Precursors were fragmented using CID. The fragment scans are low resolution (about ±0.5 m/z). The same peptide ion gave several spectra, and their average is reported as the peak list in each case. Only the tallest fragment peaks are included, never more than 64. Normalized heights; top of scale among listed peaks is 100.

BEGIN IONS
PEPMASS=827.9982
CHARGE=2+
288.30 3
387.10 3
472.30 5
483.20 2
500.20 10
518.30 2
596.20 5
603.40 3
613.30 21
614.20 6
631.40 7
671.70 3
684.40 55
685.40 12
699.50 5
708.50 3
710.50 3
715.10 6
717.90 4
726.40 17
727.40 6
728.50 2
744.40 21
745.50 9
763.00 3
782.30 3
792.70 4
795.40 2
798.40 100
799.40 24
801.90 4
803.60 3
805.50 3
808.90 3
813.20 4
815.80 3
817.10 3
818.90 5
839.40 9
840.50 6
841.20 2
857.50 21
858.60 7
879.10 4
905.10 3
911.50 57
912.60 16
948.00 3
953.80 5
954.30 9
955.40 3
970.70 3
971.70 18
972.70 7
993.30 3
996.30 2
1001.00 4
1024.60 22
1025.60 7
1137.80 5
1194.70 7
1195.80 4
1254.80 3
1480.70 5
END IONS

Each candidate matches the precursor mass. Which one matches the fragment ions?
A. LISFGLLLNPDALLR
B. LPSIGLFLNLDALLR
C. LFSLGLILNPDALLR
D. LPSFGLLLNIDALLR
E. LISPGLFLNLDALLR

Answer: A, LISFGLLLNPDALLR. Tally of matched b and y ions: 17 for A, 7 for B, 15 for C, 7 for D and 9 for E.

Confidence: confident
Matched peaks: 288.30: y2; 472.30: y4; 500.20: b5-H2O; 518.30: b5; 603.40: a6; 613.30: b6-H2O; 614.20: b6-H2O iso1; 631.40: b6; 684.40: y6; 685.40: y6 iso1; 726.40: b7-H2O; 727.40: b7-H2O iso1; 744.40: b7; 745.50: b7 iso1; 798.40: y7; 799.40: y7 iso1; 839.40: b8-H2O; 840.50: b8-H2O iso1; 857.50: b8; 858.60: b8 iso1; 911.50: y8; 912.60: y8 iso1; 971.70: b9; 972.70: b9 iso1; 1024.60: y9; 1025.60: y9 iso1; 1137.80: y10; 1194.70: y11; 1195.80: y11 iso1; 1254.80: b12